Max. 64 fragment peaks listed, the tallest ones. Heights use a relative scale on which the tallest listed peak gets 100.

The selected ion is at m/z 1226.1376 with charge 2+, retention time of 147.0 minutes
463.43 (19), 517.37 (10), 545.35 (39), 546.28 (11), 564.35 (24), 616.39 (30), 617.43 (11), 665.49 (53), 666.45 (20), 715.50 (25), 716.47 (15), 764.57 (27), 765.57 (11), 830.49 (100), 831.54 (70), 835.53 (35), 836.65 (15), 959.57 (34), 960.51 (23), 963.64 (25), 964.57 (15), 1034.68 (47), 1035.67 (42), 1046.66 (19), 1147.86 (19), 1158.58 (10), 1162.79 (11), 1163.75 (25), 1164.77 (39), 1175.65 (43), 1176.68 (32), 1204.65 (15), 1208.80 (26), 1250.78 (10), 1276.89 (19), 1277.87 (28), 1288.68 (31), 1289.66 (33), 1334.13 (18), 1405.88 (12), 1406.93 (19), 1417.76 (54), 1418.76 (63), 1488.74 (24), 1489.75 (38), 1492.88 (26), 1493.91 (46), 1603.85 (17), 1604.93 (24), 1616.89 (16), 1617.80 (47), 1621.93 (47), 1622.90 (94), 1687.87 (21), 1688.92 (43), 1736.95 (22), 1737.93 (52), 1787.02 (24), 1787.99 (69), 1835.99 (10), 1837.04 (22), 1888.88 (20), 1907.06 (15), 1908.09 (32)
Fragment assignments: 463.43: y2, 564.35: y3, 665.49: y4, 764.57: y5, 835.53: y6, 963.64: y7, 1034.68: y8, 1163.75: y9, 1276.89: y10, 1405.88: y11, 1492.88: y12, 1621.93: y13, 1736.95: y14, 1835.99: y15, 1907.06: y16, 545.35: b2, 616.39: b3, 715.50: b4, 830.49: b5, 959.57: b6, 1046.66: b7, 1175.65: b8, 1288.68: b9, 1417.76: b10, 1488.74: b11, 1616.89: b12, 1687.87: b13, 1787.02: b14, 1603.85: y13-H2O, 1604.93: y13-NH3, 1158.58: b8-NH3, 517.37: a2, 546.28: b2 M+1, 617.43: b3 M+1, 666.45: y4 M+1, 765.57: y5 M+1, 836.65: y6 M+1, 960.51: b6 M+1, 964.57: y7 M+1, 1176.68: b8 M+1
Match: (tmt)-WEAVDESELEAQAVTTSK(tmt)
Estimated confidence: very strong, 99%
Lower-ranked matches: none
Modifications: a TMT 6/10/11-plex tag on the N-terminus and a TMT 6/10/11-plex tag on K18 | Chemical formula: C101[13C]8H173N23[15N]2O38 | Calculated monoisotopic mass: 2450.2582 Da | Matched intensity: 55% | Bonds covered: 15 of 17 | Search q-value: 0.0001 | Source protein: U2 snRNP-associated SURP motif-containing protein (U2SURP, O15042) | Organism: Homo sapiens | Stretches of unproven order: W1-E2, S17-K18

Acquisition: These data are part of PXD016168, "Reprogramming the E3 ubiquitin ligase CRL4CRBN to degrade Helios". Organism: Homo sapiens. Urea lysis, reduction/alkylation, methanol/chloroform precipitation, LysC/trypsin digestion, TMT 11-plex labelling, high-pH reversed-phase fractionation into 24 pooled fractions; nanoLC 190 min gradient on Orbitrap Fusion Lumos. Sample conditions: run type: fraction series; strain: Jurkat; material: cells; health: T-cell acute lymphoblastic leukemia cell line; time: 4 hours; tmt channels: vehicle (DMSO) x3, ALV1 1 µM, ALV2 1 µM; fraction: 12. The peptides come from proteins digested with trypsin. Measured on Orbitrap Fusion Lumos (CID). Fragment m/z values are accurate only to about 0.5.